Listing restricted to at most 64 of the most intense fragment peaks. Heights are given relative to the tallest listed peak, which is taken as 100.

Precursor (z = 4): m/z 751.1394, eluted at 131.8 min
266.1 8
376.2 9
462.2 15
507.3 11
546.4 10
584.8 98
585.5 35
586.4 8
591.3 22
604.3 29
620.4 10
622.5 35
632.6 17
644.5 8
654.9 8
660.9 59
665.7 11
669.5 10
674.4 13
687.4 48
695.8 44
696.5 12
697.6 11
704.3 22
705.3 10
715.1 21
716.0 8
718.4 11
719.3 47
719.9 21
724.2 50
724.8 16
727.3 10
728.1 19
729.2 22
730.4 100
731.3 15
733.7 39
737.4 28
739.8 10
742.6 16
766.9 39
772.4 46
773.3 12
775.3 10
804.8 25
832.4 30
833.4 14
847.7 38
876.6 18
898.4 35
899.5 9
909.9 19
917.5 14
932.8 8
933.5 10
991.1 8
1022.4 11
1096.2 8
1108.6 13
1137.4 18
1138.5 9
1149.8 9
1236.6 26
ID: [+229.1629]-YPALHK[+229.1629]PENQDIDW[+3.9949]GALEGETR (0.90)
Theoretical neutral mass: 3000.5347 Da; Mass error: -2.1 ppm; Matched intensity: 41%; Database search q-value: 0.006; Protein's organism: Mus musculus; Order not fixed by the main ion series: Y1-L4, P7-D11, G19-R22
Fragment matches: 462.2 = y4 | 584.8 = b11^3 or b6^2 | 591.3 = y5 | 622.5 = b12^3 | 654.9 = b13-H2O^3 | 660.9 = b13^3 | 674.4 = b4 | 704.3 = y6 | 705.3 = y6 isotope | 724.2 = b14^3 | 766.9 = b16^3 | 775.3 = y7 | 804.8 = y14^2 or b17^3 | 832.4 = y8 | 833.4 = y8 isotope | 847.7 = b18^3 | 876.6 = b11^2 | 917.5 = y16^2 | 932.8 = b12^2 | 1022.4 = y9 | 1096.2 = y17^2 | 1137.4 = y10 | 1138.5 = y10 isotope | 1149.8 = b16^2

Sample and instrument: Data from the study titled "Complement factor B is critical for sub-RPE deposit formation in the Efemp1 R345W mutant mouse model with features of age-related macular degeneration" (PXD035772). Biological source: Mus musculus. Protein digestion was performed with trypsin. Data were collected with CID fragmentation on Orbitrap Fusion Lumos. MS2 resolution: low (0.5 m/z tolerance).